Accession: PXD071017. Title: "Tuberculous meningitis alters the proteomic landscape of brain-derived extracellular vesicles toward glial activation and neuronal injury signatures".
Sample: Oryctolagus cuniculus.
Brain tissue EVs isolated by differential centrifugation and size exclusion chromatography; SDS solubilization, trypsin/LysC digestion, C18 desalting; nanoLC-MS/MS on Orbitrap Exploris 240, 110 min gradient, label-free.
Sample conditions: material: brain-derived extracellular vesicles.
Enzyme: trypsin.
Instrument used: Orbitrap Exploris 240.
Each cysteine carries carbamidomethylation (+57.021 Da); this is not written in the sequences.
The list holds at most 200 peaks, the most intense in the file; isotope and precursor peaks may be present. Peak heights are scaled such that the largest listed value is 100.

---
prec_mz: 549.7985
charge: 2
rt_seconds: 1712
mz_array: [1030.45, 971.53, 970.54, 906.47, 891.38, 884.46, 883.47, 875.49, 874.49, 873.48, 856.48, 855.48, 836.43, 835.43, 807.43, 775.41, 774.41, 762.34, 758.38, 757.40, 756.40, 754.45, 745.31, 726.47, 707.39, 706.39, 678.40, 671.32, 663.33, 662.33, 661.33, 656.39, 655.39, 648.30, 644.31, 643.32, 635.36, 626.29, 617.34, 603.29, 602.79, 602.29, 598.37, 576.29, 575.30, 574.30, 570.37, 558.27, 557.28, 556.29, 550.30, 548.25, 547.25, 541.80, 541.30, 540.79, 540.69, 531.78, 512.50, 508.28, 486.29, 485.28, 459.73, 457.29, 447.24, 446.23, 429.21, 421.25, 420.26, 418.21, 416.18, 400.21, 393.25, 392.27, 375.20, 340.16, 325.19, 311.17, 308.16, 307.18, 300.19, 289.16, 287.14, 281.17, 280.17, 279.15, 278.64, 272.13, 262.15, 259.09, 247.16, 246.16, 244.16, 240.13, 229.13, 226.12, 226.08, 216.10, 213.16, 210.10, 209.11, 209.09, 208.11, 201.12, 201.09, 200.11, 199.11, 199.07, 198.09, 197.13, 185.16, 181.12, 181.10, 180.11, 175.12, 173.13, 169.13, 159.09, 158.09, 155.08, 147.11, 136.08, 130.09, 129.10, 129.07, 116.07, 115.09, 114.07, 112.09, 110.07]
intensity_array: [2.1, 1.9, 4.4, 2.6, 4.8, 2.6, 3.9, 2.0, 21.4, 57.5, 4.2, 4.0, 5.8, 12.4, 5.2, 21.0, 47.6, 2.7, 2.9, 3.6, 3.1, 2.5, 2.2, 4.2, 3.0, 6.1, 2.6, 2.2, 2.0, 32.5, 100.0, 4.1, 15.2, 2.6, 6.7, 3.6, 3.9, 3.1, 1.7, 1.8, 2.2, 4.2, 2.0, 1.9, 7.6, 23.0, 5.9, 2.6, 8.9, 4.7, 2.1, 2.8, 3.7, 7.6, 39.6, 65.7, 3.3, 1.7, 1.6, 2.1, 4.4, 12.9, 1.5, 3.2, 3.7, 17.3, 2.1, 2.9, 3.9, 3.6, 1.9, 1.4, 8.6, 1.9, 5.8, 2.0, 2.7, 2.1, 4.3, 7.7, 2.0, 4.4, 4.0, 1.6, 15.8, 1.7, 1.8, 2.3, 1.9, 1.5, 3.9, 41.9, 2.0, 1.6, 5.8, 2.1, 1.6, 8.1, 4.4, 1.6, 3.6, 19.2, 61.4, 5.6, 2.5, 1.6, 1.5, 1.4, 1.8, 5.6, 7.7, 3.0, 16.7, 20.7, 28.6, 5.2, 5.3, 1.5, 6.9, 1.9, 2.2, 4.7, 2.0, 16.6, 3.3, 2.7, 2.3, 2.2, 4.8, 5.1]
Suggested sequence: QPVLSQAEAR, 99%
Molecular formula: C46H79N15O16
Error: -0.4 ppm
Matched intensity: 72%
Organism: Oryctolagus cuniculus
Neutral mass: 1097.582 Da
Residues whose order the peaks leave open: none
Fragment annotation:
  112.09 immonium R-NH3
  158.09 y1-NH3+
  169.13 int PV-CO
  173.13 int LS-CO
  175.12 y1+
  185.16 int VL-CO
  197.13 int PV
  198.09 int SQ-H2O
  200.11 int QA
  201.09 int AE
  201.12 int LS
  208.11 b2-H2O+
  209.09 b2-NH3+
  209.11 b2-H2O+ M+1
  210.10 b2-NH3+ M+1
  213.16 int VL
  216.10 int SQ
  226.12 b2+
  229.13 y2-NH3+
  246.16 y2+
  247.16 y2+ M+1
  278.64 y5-H2O++
  287.14 int SQA
  300.19 int VLS
  307.18 b3-H2O+
  308.16 b3-NH3+
  325.19 b3+
  375.20 y3+
  420.26 b4-H2O+
  429.21 y4-NH3+
  446.23 y4+
  447.24 y4+ M+1
  508.28 b5-NH3+
  540.79 p-H2O++
  541.30 p-H2O++ M+1
  541.80 p-H2O++ M+2
  556.29 y5-H2O+
  574.30 y5+
  575.30 y5+ M+1
  635.36 b6-H2O+
  643.32 y6-H2O+
  644.31 y6-NH3+
  661.33 y6+
  662.33 y6+ M+1
  663.33 y6+ M+2
  706.39 b7-H2O+
  707.39 b7-H2O+ M+1
  756.40 y7-H2O+
  774.41 y7+
  775.41 y7+ M+1
  835.43 b8-H2O+
  836.43 b8-H2O+ M+1
  873.48 y8+
  874.49 y8+ M+1
  875.49 y8+ M+2
  906.47 b9-H2O+
  970.54 y9+
Apparently also in the isolation window: RLSQIGVENTEENR (3+), giving y2+ 289.16, y3+ 418.21, b4+ 485.28, y4+ 547.25, b5+ 598.37, b6+ 655.39, b7+ 754.45, y6+ 762.34, y7+ 891.38